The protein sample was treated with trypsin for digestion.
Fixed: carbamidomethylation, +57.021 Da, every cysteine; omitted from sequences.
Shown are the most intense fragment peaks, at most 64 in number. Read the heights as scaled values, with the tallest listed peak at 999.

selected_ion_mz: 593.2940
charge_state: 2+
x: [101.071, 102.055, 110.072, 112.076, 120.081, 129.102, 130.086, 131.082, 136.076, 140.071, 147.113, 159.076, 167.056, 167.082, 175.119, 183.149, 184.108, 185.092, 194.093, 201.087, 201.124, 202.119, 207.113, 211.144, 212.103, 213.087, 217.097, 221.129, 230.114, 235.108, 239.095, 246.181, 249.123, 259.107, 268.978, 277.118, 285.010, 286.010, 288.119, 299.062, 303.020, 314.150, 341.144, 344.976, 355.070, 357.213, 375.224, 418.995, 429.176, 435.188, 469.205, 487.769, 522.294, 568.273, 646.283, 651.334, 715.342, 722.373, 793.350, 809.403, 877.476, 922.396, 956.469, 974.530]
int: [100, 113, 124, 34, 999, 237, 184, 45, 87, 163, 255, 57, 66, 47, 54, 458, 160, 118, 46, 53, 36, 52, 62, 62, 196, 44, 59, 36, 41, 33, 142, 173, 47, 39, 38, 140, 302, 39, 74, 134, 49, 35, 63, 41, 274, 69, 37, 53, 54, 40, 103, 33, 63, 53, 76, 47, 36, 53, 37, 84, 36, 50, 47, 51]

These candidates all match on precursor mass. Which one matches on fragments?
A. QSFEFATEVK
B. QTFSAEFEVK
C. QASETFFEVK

B - QTFSAEFEVK. Matched fragment ions of the b and y series: 3 for A, 9 for B and 4 for C.

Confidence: 0.99
Fragment assignments:
ion	m/z
a1	101.071
Imm-E	102.055
Imm-F	120.081
y1-H2O	129.102
y1-NH3	130.086
y1	147.113
a2	202.119
b2-H2O	212.103
b2-NH3	213.087
b2	230.114
y2	246.181
internal SAE	288.119
y3-H2O	357.213
y3	375.224
internal FSAE	435.188
y4	522.294
b6-H2O	646.283
y5	651.334
y6	722.373
b7-H2O	793.350
y7	809.403
b8-H2O	922.396
y8	956.469